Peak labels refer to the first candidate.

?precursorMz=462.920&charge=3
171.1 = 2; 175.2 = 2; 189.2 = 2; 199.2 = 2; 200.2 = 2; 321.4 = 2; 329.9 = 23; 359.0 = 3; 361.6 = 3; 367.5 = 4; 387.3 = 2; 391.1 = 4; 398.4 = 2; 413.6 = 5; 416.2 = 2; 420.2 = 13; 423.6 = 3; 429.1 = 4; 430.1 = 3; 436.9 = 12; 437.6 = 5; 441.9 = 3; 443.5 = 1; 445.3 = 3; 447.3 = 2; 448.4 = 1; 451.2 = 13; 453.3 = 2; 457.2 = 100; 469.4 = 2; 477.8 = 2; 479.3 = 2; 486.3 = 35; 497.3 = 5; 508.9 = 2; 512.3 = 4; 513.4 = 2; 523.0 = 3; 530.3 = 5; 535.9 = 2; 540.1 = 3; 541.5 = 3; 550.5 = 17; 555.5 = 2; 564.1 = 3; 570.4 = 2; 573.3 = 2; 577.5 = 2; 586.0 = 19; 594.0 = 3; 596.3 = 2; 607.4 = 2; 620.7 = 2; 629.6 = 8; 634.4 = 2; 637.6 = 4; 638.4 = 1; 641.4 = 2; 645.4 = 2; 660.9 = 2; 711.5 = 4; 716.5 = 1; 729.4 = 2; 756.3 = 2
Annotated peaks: 175.2 y1 +R | 530.3 y4 +AQR | 329.9 y5^2 +Q | 387.3 y6^2 +D | 436.9 y7^2 +V | 486.3 y8^2 +V | 550.5 y9^2 +K | 586.0 y10^2 +A | 629.6 y11^2 +S | 512.3 y4-H2O | 497.3 b5-H2O | 420.2 y11^3 or b8-H2O^2 | 457.2 precursor-H2O^3
Putative IDs:
  ESAKVVDQAQRR 0.99
Modifications: none | Molecular formula: C56H99N21O20 | Calculated monoisotopic mass: 1385.7375 Da | Matched intensity: 65% | Protein match: Actin-related protein 3 (ACTR3, A0A6J0SG13) | Residues: 39-50 | Protein's organism: Pogona vitticeps | Neutral mass: 1385.738 Da | Stretches of unproven order: A9-R11

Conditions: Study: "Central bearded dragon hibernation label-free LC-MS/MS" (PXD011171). The sample was sourced from Pogona vitticeps. Proteolytic enzyme: trypsin. Acquired on Orbitrap Fusion Lumos. Low-resolution MS/MS; allow 0.5 m/z on fragment masses.